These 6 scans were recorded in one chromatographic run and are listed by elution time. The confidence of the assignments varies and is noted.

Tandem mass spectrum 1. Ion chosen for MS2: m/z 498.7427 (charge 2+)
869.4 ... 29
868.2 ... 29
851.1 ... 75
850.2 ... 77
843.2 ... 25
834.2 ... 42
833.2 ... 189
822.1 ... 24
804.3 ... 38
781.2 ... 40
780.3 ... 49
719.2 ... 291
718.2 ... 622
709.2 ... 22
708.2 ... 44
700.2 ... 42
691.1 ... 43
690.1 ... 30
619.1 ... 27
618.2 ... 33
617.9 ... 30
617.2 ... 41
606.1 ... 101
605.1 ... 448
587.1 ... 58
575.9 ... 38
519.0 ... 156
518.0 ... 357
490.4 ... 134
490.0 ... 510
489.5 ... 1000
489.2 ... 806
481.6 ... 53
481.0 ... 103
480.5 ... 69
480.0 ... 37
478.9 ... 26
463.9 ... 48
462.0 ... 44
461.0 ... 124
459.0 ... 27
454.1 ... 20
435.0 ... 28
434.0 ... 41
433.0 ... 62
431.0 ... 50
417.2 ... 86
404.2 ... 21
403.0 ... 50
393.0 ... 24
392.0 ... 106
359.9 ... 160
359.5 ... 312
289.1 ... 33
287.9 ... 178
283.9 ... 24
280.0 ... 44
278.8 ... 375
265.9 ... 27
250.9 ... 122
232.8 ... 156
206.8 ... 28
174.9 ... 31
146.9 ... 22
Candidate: YDLSSFHK
Assignment confidence: probable
What each peak is:
869.4 ... 29 (unassigned)
868.2 ... 29 (unassigned)
851.1 ... 75 (unassigned)
850.2 ... 77 (b7)
843.2 ... 25 (unassigned)
834.2 ... 42 (y7 M+1)
833.2 ... 189 (y7)
822.1 ... 24 (unassigned)
804.3 ... 38 (unassigned)
781.2 ... 40 (unassigned)
780.3 ... 49 (unassigned)
719.2 ... 291 (y6 M+1)
718.2 ... 622 (y6)
709.2 ... 22 (unassigned)
708.2 ... 44 (unassigned)
700.2 ... 42 (y6-H2O)
691.1 ... 43 (unassigned)
690.1 ... 30 (unassigned)
619.1 ... 27 (unassigned)
618.2 ... 33 (unassigned)
617.9 ... 30 (unassigned)
617.2 ... 41 (unassigned)
606.1 ... 101 (y5 M+1)
605.1 ... 448 (y5)
587.1 ... 58 (y5-H2O)
575.9 ... 38 (unassigned)
519.0 ... 156 (y4 M+1)
518.0 ... 357 (y4)
490.4 ... 134 (unassigned)
490.0 ... 510 (unassigned)
489.5 ... 1000 (prec-H2O++)
489.2 ... 806 (unassigned)
481.6 ... 53 (unassigned)
481.0 ... 103 (unassigned)
480.5 ... 69 (unassigned)
480.0 ... 37 (unassigned)
478.9 ... 26 (b4)
463.9 ... 48 (unassigned)
462.0 ... 44 (b4-H2O M+1)
461.0 ... 124 (b4-H2O)
459.0 ... 27 (unassigned)
454.1 ... 20 (unassigned)
435.0 ... 28 (unassigned)
434.0 ... 41 (unassigned)
433.0 ... 62 (unassigned)
431.0 ... 50 (y3)
417.2 ... 86 (y7++)
404.2 ... 21 (unassigned)
403.0 ... 50 (unassigned)
393.0 ... 24 (b3 M+1)
392.0 ... 106 (b3)
359.9 ... 160 (unassigned)
359.5 ... 312 (y6++)
289.1 ... 33 (unassigned)
287.9 ... 178 (unassigned)
283.9 ... 24 (y2)
280.0 ... 44 (unassigned)
278.8 ... 375 (b2)
265.9 ... 27 (unassigned)
250.9 ... 122 (a2)
232.8 ... 156 (unassigned)
206.8 ... 28 (unassigned)
174.9 ... 31 (unassigned)
146.9 ... 22 (y1)

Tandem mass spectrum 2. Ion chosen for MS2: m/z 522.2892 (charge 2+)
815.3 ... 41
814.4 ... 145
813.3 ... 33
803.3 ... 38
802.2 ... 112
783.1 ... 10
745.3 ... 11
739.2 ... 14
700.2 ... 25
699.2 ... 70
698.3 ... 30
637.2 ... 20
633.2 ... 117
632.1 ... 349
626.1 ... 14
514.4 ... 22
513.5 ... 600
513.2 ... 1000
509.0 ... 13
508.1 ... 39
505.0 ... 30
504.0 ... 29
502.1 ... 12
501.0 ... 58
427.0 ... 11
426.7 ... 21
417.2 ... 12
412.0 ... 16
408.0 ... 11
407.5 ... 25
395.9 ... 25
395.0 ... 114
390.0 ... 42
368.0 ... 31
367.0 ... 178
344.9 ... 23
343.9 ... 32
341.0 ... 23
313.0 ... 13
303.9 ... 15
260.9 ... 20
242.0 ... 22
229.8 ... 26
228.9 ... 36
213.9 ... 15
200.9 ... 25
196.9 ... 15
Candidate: QIGILEEGGK
Assignment confidence: possible
What each peak is:
815.3 ... 41 (unassigned)
814.4 ... 145 (unassigned)
813.3 ... 33 (unassigned)
803.3 ... 38 (y8 M+1)
802.2 ... 112 (y8)
783.1 ... 10 (unassigned)
745.3 ... 11 (unassigned)
739.2 ... 14 (unassigned)
700.2 ... 25 (unassigned)
699.2 ... 70 (unassigned)
698.3 ... 30 (unassigned)
637.2 ... 20 (unassigned)
633.2 ... 117 (y6 M+1)
632.1 ... 349 (y6)
626.1 ... 14 (unassigned)
514.4 ... 22 (unassigned)
513.5 ... 600 (unassigned)
513.2 ... 1000 (prec-H2O++)
509.0 ... 13 (b5-NH3 M+1)
508.1 ... 39 (b5-NH3)
505.0 ... 30 (unassigned)
504.0 ... 29 (unassigned)
502.1 ... 12 (unassigned)
501.0 ... 58 (y5-H2O)
427.0 ... 11 (unassigned)
426.7 ... 21 (unassigned)
417.2 ... 12 (unassigned)
412.0 ... 16 (unassigned)
408.0 ... 11 (unassigned)
407.5 ... 25 (unassigned)
395.9 ... 25 (b4-NH3 M+1)
395.0 ... 114 (b4-NH3)
390.0 ... 42 (y4)
368.0 ... 31 (unassigned)
367.0 ... 178 (unassigned)
344.9 ... 23 (unassigned)
343.9 ... 32 (unassigned)
341.0 ... 23 (unassigned)
313.0 ... 13 (unassigned)
303.9 ... 15 (unassigned)
260.9 ... 20 (y3)
242.0 ... 22 (b2)
229.8 ... 26 (unassigned)
228.9 ... 36 (unassigned)
213.9 ... 15 (unassigned)
200.9 ... 25 (unassigned)
196.9 ... 15 (unassigned)

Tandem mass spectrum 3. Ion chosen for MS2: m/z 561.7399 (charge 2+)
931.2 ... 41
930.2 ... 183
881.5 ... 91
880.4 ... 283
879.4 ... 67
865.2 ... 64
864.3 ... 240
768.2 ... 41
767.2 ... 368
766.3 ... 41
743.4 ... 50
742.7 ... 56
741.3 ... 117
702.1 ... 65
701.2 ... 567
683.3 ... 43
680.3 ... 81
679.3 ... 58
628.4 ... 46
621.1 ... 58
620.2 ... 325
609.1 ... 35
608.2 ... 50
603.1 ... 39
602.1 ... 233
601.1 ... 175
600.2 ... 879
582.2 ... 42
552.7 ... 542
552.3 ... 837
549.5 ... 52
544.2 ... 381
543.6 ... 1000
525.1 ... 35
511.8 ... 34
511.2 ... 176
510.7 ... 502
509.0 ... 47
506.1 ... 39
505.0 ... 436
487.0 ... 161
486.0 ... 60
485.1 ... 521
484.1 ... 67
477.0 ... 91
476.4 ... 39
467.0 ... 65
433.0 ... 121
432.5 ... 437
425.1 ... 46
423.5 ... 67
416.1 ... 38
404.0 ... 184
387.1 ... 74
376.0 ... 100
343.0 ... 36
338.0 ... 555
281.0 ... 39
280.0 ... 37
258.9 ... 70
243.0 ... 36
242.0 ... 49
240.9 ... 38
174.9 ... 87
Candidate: EEYTDFYR
Assignment confidence: confident
What each peak is:
931.2 ... 41 (b7-H2O M+1)
930.2 ... 183 (b7-H2O)
881.5 ... 91 (unassigned)
880.4 ... 283 (unassigned)
879.4 ... 67 (unassigned)
865.2 ... 64 (y6 M+1)
864.3 ... 240 (y6)
768.2 ... 41 (b6-H2O M+1)
767.2 ... 368 (b6-H2O)
766.3 ... 41 (unassigned)
743.4 ... 50 (unassigned)
742.7 ... 56 (unassigned)
741.3 ... 117 (unassigned)
702.1 ... 65 (y5 M+1)
701.2 ... 567 (y5)
683.3 ... 43 (y5-H2O)
680.3 ... 81 (unassigned)
679.3 ... 58 (unassigned)
628.4 ... 46 (unassigned)
621.1 ... 58 (b5-H2O M+1)
620.2 ... 325 (b5-H2O)
609.1 ... 35 (unassigned)
608.2 ... 50 (unassigned)
603.1 ... 39 (unassigned)
602.1 ... 233 (unassigned)
601.1 ... 175 (y4 M+1)
600.2 ... 879 (y4)
582.2 ... 42 (y4-H2O)
552.7 ... 542 (prec-H2O++)
552.3 ... 837 (unassigned)
549.5 ... 52 (unassigned)
544.2 ... 381 (unassigned)
543.6 ... 1000 (unassigned)
525.1 ... 35 (unassigned)
511.8 ... 34 (unassigned)
511.2 ... 176 (unassigned)
510.7 ... 502 (unassigned)
509.0 ... 47 (unassigned)
506.1 ... 39 (unassigned)
505.0 ... 436 (unassigned)
487.0 ... 161 (unassigned)
486.0 ... 60 (y3 M+1)
485.1 ... 521 (y3)
484.1 ... 67 (unassigned)
477.0 ... 91 (unassigned)
476.4 ... 39 (unassigned)
467.0 ... 65 (unassigned)
433.0 ... 121 (unassigned)
432.5 ... 437 (y6++)
425.1 ... 46 (unassigned)
423.5 ... 67 (unassigned)
416.1 ... 38 (unassigned)
404.0 ... 184 (b3-H2O)
387.1 ... 74 (unassigned)
376.0 ... 100 (unassigned)
343.0 ... 36 (unassigned)
338.0 ... 555 (y2)
281.0 ... 39 (unassigned)
280.0 ... 37 (unassigned)
258.9 ... 70 (b2)
243.0 ... 36 (unassigned)
242.0 ... 49 (unassigned)
240.9 ... 38 (b2-H2O)
174.9 ... 87 (y1)

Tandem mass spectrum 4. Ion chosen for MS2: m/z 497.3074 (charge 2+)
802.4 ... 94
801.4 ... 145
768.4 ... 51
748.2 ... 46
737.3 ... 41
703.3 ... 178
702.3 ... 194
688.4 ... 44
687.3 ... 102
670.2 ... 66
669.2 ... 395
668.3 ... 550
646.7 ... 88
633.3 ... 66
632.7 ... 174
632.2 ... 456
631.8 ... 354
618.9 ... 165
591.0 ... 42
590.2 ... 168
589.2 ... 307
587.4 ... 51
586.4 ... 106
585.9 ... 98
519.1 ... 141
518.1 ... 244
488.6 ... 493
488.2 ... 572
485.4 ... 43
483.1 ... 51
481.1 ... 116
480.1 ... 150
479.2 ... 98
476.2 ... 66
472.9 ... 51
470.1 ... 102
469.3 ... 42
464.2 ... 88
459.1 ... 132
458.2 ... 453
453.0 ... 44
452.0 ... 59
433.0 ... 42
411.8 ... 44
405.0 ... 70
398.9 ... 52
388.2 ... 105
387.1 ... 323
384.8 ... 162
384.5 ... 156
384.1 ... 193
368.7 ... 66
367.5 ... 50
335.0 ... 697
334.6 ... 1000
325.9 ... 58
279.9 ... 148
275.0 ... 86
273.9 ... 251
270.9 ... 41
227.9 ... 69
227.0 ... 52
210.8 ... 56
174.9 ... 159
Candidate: EPVPLALVR
Assignment confidence: probable
What each peak is:
802.4 ... 94 (b8-H2O M+1)
801.4 ... 145 (b8-H2O)
768.4 ... 51 (unassigned)
748.2 ... 46 (unassigned)
737.3 ... 41 (unassigned)
703.3 ... 178 (unassigned)
702.3 ... 194 (b7-H2O)
688.4 ... 44 (unassigned)
687.3 ... 102 (unassigned)
670.2 ... 66 (unassigned)
669.2 ... 395 (unassigned)
668.3 ... 550 (y6)
646.7 ... 88 (unassigned)
633.3 ... 66 (unassigned)
632.7 ... 174 (unassigned)
632.2 ... 456 (unassigned)
631.8 ... 354 (unassigned)
618.9 ... 165 (unassigned)
591.0 ... 42 (unassigned)
590.2 ... 168 (unassigned)
589.2 ... 307 (b6-H2O)
587.4 ... 51 (unassigned)
586.4 ... 106 (unassigned)
585.9 ... 98 (unassigned)
519.1 ... 141 (unassigned)
518.1 ... 244 (b5-H2O)
488.6 ... 493 (unassigned)
488.2 ... 572 (prec-H2O++)
485.4 ... 43 (unassigned)
483.1 ... 51 (unassigned)
481.1 ... 116 (unassigned)
480.1 ... 150 (unassigned)
479.2 ... 98 (unassigned)
476.2 ... 66 (unassigned)
472.9 ... 51 (unassigned)
470.1 ... 102 (unassigned)
469.3 ... 42 (unassigned)
464.2 ... 88 (unassigned)
459.1 ... 132 (y4 M+1)
458.2 ... 453 (y4)
453.0 ... 44 (unassigned)
452.0 ... 59 (unassigned)
433.0 ... 42 (unassigned)
411.8 ... 44 (unassigned)
405.0 ... 70 (b4-H2O)
398.9 ... 52 (unassigned)
388.2 ... 105 (y3 M+1)
387.1 ... 323 (y3)
384.8 ... 162 (unassigned)
384.5 ... 156 (unassigned)
384.1 ... 193 (y7++)
368.7 ... 66 (unassigned)
367.5 ... 50 (unassigned)
335.0 ... 697 (unassigned)
334.6 ... 1000 (y6++)
325.9 ... 58 (b3)
279.9 ... 148 (unassigned)
275.0 ... 86 (unassigned)
273.9 ... 251 (y2)
270.9 ... 41 (unassigned)
227.9 ... 69 (unassigned)
227.0 ... 52 (b2)
210.8 ... 56 (unassigned)
174.9 ... 159 (y1)

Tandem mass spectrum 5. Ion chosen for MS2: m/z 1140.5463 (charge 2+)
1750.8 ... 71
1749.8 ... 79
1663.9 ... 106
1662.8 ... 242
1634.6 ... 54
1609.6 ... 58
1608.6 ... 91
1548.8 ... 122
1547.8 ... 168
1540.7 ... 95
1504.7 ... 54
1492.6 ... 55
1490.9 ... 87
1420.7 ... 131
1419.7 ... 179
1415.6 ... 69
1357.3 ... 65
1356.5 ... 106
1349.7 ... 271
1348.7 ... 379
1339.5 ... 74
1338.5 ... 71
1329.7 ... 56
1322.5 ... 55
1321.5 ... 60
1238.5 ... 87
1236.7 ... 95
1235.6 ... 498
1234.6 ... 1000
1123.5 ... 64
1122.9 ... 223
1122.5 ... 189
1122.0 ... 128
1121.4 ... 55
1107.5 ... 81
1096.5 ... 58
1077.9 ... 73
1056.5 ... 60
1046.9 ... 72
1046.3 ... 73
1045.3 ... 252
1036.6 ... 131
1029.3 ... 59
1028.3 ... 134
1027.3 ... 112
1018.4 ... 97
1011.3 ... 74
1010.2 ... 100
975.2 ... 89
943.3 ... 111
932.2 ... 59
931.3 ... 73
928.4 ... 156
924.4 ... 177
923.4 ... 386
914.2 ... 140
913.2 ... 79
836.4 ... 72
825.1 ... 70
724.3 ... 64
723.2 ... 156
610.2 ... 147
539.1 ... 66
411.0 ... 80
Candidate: no peptide assigned

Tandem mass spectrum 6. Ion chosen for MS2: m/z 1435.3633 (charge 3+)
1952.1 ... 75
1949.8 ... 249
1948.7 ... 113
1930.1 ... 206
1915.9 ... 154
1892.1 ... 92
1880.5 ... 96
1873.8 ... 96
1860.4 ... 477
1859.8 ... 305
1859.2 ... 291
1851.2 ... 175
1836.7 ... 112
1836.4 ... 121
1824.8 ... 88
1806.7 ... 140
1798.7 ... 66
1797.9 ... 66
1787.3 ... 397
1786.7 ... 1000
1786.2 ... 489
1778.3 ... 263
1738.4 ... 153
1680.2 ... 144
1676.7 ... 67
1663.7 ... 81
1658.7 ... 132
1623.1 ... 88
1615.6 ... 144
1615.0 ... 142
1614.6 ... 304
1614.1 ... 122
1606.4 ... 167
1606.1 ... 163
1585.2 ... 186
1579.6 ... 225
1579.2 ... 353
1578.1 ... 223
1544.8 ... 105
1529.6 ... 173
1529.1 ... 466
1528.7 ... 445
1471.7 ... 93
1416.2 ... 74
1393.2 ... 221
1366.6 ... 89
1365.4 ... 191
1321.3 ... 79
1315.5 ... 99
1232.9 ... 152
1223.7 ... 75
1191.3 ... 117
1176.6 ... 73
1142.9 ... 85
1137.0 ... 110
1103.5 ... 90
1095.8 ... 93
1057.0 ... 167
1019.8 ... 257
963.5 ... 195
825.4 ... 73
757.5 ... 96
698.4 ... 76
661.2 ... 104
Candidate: MLITQFPDMATPETVC[Carbamidomethyl]IFPSVEGVGAFPTVDAALQNHSGR
Assignment confidence: probable
What each peak is:
1952.1 ... 75 (unassigned)
1949.8 ... 249 (unassigned)
1948.7 ... 113 (unassigned)
1930.1 ... 206 (unassigned)
1915.9 ... 154 (b36-H2O++)
1892.1 ... 92 (unassigned)
1880.5 ... 96 (unassigned)
1873.8 ... 96 (unassigned)
1860.4 ... 477 (unassigned)
1859.8 ... 305 (y35++)
1859.2 ... 291 (unassigned)
1851.2 ... 175 (unassigned)
1836.7 ... 112 (unassigned)
1836.4 ... 121 (unassigned)
1824.8 ... 88 (unassigned)
1806.7 ... 140 (unassigned)
1798.7 ... 66 (unassigned)
1797.9 ... 66 (unassigned)
1787.3 ... 397 (unassigned)
1786.7 ... 1000 (unassigned)
1786.2 ... 489 (y34++)
1778.3 ... 263 (unassigned)
1738.4 ... 153 (b33-H2O++)
1680.2 ... 144 (y32++)
1676.7 ... 67 (b31++)
1663.7 ... 81 (unassigned)
1658.7 ... 132 (b15-NH3)
1623.1 ... 88 (unassigned)
1615.6 ... 144 (unassigned)
1615.0 ... 142 (unassigned)
1614.6 ... 304 (y31++)
1614.1 ... 122 (unassigned)
1606.4 ... 167 (unassigned)
1606.1 ... 163 (unassigned)
1585.2 ... 186 (unassigned)
1579.6 ... 225 (unassigned)
1579.2 ... 353 (y30++)
1578.1 ... 223 (unassigned)
1544.8 ... 105 (unassigned)
1529.6 ... 173 (unassigned)
1529.1 ... 466 (unassigned)
1528.7 ... 445 (y29++)
1471.7 ... 93 (unassigned)
1416.2 ... 74 (unassigned)
1393.2 ... 221 (unassigned)
1366.6 ... 89 (unassigned)
1365.4 ... 191 (unassigned)
1321.3 ... 79 (unassigned)
1315.5 ... 99 (y25++)
1232.9 ... 152 (unassigned)
1223.7 ... 75 (unassigned)
1191.3 ... 117 (y34+++)
1176.6 ... 73 (unassigned)
1142.9 ... 85 (unassigned)
1137.0 ... 110 (unassigned)
1103.5 ... 90 (unassigned)
1095.8 ... 93 (unassigned)
1057.0 ... 167 (y21++)
1019.8 ... 257 (unassigned)
963.5 ... 195 (y19++)
825.4 ... 73 (unassigned)
757.5 ... 96 (unassigned)
698.4 ... 76 (y6)
661.2 ... 104 (unassigned)

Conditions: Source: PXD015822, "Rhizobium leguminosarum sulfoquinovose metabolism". Sample organism: Rhizobium cf. leguminosarum. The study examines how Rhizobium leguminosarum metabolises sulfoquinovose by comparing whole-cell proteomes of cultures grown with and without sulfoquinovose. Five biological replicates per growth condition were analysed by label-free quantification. The sample: material: whole cell lysate; treatment: sulfoquinovose. enzyme=trypsin. Instrument: LTQ Orbitrap Elite, CID. Expect fragment mass errors of up to 0.5 m/z.